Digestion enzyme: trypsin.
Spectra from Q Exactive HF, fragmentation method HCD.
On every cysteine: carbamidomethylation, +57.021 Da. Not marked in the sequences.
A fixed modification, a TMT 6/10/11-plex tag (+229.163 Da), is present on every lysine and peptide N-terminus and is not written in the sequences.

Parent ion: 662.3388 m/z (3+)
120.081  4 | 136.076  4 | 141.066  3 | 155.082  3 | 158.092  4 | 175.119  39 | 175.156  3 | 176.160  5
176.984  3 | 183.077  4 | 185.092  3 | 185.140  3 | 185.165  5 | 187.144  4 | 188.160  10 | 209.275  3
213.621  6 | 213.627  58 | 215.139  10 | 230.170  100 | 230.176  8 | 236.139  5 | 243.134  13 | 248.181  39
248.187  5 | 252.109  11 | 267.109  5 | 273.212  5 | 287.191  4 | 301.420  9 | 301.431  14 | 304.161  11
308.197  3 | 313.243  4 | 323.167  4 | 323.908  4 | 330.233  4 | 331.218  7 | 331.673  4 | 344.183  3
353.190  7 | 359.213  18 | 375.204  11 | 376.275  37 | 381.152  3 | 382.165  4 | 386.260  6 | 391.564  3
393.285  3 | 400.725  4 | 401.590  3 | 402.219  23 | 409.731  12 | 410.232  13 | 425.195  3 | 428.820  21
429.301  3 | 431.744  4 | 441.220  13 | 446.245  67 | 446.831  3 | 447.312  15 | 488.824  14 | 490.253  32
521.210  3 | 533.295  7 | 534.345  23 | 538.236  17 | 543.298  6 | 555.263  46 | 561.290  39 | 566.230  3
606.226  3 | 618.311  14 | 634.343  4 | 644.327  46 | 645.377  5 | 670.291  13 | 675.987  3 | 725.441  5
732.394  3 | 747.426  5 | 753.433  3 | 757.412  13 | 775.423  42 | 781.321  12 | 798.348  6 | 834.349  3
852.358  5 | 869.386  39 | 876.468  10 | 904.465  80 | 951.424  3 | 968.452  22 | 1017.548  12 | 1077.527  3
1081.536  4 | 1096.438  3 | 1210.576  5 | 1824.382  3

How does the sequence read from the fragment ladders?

The precursor ion (m/z 662.3388, charge 3+) has a neutral mass of 1983.995 Da.

For the y series, read from the C-terminus and start from water plus a proton (19.018):
y1 175.119: +156.101 = R
y2 304.161: +129.042 = E
y3 441.220: +137.059 = H
y4 555.263: +114.043 = N
y5 670.291: +115.028 = D
y6 798.348: +128.057 = Q
y7 869.386: +71.038 = A
y8 968.452: +99.066 = V
y9 1081.536: +113.084 = L/I
y10 1210.576: +129.040 = E
Interval from the last y ion to the full peptide (MH+): 774.43 = a gap that this step does not resolve

Reading from the N-terminal end, the b series starts at a proton (1.007):
b1 359.213: +358.206 = E with the terminal +229.16
b2 490.253: +131.040 = M
b3 561.290: +71.037 = A
b5 775.423: +214.133 = a mass that would fit L/I + T
b6 904.465: +129.042 = E
b7 1017.548: +113.083 = L/I

The steps fix EMA<214.133>ELVAQDNHER, where a mass stands for residues that they leave open. I and L are not distinguished.

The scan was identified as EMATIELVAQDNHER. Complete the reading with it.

TI accounts for the 214.133 gap (calc. 214.132).
Calculated mass 1983.989 Da; observed 1983.995 Da.

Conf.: 99%
Peak labels: 175.119 [y1], 304.161 [y2], 441.220 [y3], 555.263 [y4], 670.291 [y5], 798.348 [y6], 869.386 [y7], 968.452 [y8], 1081.536 [y9], 1210.576 [y10], 359.213 [b1], 490.253 [b2], 561.290 [b3], 775.423 [b5], 904.465 [b6], 1017.548 [b7], 158.092 [y1-NH3], 538.236 [y4-NH3], 781.321 [y6-NH3], 852.358 [y7-NH3], 951.424 [y8-NH3], 644.327 [b4-H2O], 757.412 [b5-H2O], 331.218 [a1], 533.295 [a3], 747.426 [a5], 876.468 [a6], 187.144 [internal TI-CO], 215.139 [internal TI], 243.134 [internal IE], 252.109 [internal NH], 267.109 [internal HE], 344.183 [internal TIE], 381.152 [internal NHE], 230.170 [cleaved tag]